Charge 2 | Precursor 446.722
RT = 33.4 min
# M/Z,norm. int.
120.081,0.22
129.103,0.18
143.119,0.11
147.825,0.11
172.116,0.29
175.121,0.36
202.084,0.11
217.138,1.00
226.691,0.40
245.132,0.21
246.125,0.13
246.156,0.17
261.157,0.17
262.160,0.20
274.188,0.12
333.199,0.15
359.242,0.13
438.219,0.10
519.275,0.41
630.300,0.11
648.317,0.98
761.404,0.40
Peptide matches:
1. MLEC[Carbamidomethyl]IAR, near certain, 99%
Modified residues: carbamidomethylation on C4
Monoisotopic mass: 891.4306 Da
Explained intensity: 64%
Bond coverage: 6 of 6
Organism: Homo sapiens
Annotation:
175.121  y1
217.138  a2
245.132  b2
246.156  y2
359.242  y3
438.219  precursor-NH3^2
519.275  y4
630.300  y5-H2O
648.317  y5
761.404  y6

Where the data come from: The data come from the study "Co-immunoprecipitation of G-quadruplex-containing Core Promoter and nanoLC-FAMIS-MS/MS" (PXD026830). This one is from Homo sapiens. Sample conditions: strain: HEK293T; material: nuclear extract; extract: pull-down with biotinylated G4-containing core promoter DNA; treatment: vehicle (DMSO). The digest was prepared with trypsin. Fragmentation was carried out by HCD, with Orbitrap Exploris 480 as the instrument.